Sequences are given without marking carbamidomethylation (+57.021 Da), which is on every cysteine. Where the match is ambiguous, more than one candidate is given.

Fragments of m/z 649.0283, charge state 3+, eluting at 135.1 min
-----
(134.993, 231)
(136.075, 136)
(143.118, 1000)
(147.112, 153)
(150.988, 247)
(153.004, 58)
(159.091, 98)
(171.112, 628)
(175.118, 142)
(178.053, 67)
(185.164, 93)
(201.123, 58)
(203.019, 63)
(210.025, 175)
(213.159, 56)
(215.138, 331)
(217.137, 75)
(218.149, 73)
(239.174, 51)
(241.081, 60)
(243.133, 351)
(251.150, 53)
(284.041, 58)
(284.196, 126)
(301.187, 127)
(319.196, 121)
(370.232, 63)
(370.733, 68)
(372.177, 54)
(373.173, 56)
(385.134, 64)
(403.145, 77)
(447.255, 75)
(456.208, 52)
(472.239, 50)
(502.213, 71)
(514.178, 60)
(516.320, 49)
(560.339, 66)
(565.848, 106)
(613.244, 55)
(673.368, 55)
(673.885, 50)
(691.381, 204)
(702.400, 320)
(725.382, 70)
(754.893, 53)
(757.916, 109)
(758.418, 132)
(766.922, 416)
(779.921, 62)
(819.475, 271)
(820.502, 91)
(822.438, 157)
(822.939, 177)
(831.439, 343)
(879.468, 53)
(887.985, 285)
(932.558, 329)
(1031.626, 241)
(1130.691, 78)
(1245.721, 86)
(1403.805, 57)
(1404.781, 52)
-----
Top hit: AVLEEGTDVVIKMLQTAK
Estimated probability: 99%
PTMs: none | Chemical formula: C85H149N21O28S | Theoretical neutral mass: 1944.0602 Da | Share of listed intensity explained: 75% | Cleavages seen: 16 of 17 | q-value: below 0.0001 | Protein: Isoleucine--tRNA ligase, mitochondrial (IARS2, Q9NSE4) | Measured neutral mass: 1944.063 Da
Assigned peaks:
-----
(134.993, 231) none
(136.075, 136) none
(143.118, 1000) a2
(147.112, 153) y1
(150.988, 247) none
(153.004, 58) none
(159.091, 98) none
(171.112, 628) b2
(175.118, 142) none
(178.053, 67) none
(185.164, 93) int(VL-CO)
(201.123, 58) y2-NH3
(203.019, 63) none
(210.025, 175) none
(213.159, 56) int(VL)
(215.138, 331) int(LE-CO)
(217.137, 75) none
(218.149, 73) y2
(239.174, 51) none
(241.081, 60) none
(243.133, 351) int(LE)
(251.150, 53) none
(284.041, 58) none
(284.196, 126) b3
(301.187, 127) y3-H2O
(319.196, 121) y3
(370.232, 63) none
(370.733, 68) none
(372.177, 54) int(LEE)
(373.173, 56) int(GTDV)
(385.134, 64) none
(403.145, 77) int(EGTD)
(447.255, 75) y4
(456.208, 52) none
(472.239, 50) none
(502.213, 71) none
(514.178, 60) none
(516.320, 49) y9^2+
(560.339, 66) y5
(565.848, 106) y10^2+
(613.244, 55) none
(673.368, 55) y6-H2O
(673.885, 50) y12^2+
(691.381, 204) y6
(702.400, 320) y13^2+
(725.382, 70) none
(754.893, 53) none
(757.916, 109) y14-H2O^2+
(758.418, 132) y14-H2O^2+ 13C
(766.922, 416) y14^2+
(779.921, 62) none
(819.475, 271) y7
(820.502, 91) none
(822.438, 157) y15-H2O^2+
(822.939, 177) y15-NH3^2+
(831.439, 343) y15^2+
(879.468, 53) y16-NH3^2+
(887.985, 285) y16^2+
(932.558, 329) y8
(1031.626, 241) y9
(1130.691, 78) y10
(1245.721, 86) y11
(1403.805, 57) y13
(1404.781, 52) none
-----

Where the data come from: Species in the dataset: Homo sapiens and Mus musculus. The peptides come from proteins digested with trypsin. The experiment used Q Exactive as its mass spectrometer.